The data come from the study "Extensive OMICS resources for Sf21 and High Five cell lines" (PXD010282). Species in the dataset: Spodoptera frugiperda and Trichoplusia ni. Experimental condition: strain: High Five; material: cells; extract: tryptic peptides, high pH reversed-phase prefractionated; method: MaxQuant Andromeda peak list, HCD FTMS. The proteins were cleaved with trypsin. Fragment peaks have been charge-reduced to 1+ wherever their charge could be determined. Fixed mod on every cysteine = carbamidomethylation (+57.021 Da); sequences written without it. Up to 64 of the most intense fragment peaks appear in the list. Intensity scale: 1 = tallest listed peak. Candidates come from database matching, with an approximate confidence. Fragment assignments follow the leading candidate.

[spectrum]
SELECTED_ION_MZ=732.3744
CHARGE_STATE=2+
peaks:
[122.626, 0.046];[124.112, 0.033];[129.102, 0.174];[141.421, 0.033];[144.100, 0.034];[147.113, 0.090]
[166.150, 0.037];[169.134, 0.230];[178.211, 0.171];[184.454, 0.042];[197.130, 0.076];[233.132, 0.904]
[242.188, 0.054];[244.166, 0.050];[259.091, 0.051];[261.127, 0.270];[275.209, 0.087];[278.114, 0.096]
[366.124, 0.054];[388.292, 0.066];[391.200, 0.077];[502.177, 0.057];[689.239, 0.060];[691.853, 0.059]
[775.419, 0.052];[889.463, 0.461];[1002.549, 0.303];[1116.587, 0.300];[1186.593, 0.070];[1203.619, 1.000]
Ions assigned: y1 at 147.11, y2 at 275.21, y3 at 388.29, y6 at 775.42, y7 at 889.46, y8 at 1002.55, y9 at 1116.59, y10 at 1203.62, b2 at 261.13, y1-H2O at 129.10, y10-NH3 at 1186.59, b2-CH4SO at 197.13, a2 at 233.13, internal LK at 242.19, internal EE at 259.09, internal NEEE at 502.18
First choice: M(ox)LSNINEEELKK [99%]
Modified residues: oxidation on M1
Elemental formula: C61H106N16O23S
Monoisotopic mass: 1462.7337 Da
Bond coverage: 8 of 11
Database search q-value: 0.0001